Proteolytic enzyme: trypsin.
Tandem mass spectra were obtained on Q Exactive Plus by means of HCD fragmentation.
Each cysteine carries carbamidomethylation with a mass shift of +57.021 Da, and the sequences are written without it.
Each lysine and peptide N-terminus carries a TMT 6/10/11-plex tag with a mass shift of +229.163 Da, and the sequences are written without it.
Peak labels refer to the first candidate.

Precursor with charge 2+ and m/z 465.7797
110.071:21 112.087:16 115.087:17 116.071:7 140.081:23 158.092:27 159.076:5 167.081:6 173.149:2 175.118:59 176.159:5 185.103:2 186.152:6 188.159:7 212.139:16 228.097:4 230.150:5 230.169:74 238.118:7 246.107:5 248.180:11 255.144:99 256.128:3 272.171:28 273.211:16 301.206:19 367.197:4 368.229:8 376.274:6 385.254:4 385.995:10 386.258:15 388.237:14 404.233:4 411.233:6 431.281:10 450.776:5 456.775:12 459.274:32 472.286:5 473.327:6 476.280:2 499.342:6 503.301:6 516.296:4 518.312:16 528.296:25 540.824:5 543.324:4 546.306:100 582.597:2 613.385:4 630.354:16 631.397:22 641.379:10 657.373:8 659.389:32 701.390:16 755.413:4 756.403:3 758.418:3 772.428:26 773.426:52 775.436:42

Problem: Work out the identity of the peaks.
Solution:
175.118 y1 +R
272.171 y2 +P
385.254 y3 +L
472.286 y4 +S
543.324 y5 +A
630.354 y6 +S
301.206 b1 +A
388.237 b2 +S
459.274 b3 +A
546.306 b4 +S
659.389 b5 +L
158.092 y1-NH3
255.144 y2-NH3
368.229 y3-NH3
528.296 b4-H2O
641.379 b5-H2O
273.211 a1
431.281 a3
518.312 a4
631.397 a5
456.775 p-H2O^2
159.076 int. SA
228.097 int. SAS-H2O
246.107 int. SAS
112.087 imm(R-NH3)
230.169 whole tag

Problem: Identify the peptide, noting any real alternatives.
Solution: ASASLPR (0.99)

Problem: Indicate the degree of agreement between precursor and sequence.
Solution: The expected m/z is 465.7821, making the error -5.2 ppm.

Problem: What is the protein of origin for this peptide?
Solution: RAS protein activator like-3 (Rasal3, Q8C2K5), residues 882 to 888.

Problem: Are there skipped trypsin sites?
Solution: No, none.